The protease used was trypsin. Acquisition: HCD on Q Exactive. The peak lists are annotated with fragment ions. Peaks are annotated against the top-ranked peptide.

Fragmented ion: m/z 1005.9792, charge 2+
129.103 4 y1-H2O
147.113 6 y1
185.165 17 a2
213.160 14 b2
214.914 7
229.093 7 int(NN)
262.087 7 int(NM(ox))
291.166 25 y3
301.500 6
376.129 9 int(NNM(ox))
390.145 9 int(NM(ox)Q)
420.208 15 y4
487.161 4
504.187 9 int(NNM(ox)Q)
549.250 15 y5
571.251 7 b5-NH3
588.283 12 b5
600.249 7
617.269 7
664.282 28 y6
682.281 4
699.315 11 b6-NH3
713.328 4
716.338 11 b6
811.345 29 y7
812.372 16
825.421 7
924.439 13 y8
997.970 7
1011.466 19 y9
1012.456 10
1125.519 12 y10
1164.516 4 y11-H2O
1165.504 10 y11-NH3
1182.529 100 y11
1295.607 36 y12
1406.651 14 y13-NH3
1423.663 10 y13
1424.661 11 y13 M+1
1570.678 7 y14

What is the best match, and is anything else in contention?
VLNNM(ox)QIGNSLFDEEGSK (high)

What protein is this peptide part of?
Phosphoglycerate kinase (PGK, P51903, Gallus gallus), residues 247 to 264; it is shared, with other genes numbering 1.

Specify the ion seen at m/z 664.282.
m/z 664.282 is due to y6, that is, the last 6 residues (DEEGSK), charge 1+.